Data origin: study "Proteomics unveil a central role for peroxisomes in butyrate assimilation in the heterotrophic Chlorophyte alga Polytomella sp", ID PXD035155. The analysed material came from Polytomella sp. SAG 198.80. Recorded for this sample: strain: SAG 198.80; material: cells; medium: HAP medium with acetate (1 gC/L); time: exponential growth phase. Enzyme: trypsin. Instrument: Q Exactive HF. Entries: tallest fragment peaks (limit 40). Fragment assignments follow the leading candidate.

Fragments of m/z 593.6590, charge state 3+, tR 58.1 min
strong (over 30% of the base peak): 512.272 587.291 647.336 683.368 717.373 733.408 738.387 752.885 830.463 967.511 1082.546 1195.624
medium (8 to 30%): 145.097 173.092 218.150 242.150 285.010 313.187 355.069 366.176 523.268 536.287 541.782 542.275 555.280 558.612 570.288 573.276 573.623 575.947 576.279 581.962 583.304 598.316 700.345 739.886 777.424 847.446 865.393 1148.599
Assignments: 145.097 a2, 173.092 b2, 218.150 y2, 242.150 int LQ, 313.187 int ALQ, 366.176 int IDH, 541.782 y9(2+), 598.316 y10(2+), 683.368 y12(2+), 700.345 y6-NH3, 717.373 y6, 738.387 y13-H2O(2+), 830.463 y7, 967.511 y8, 1082.546 y9, 1195.624 y10
Top hit: TALQAVIDHIQEELAK, probability 99%
PTMs: none | Error: -1.3 ppm | Bond coverage: 8 of 15 | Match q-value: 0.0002 | Measured neutral mass: 1777.955 Da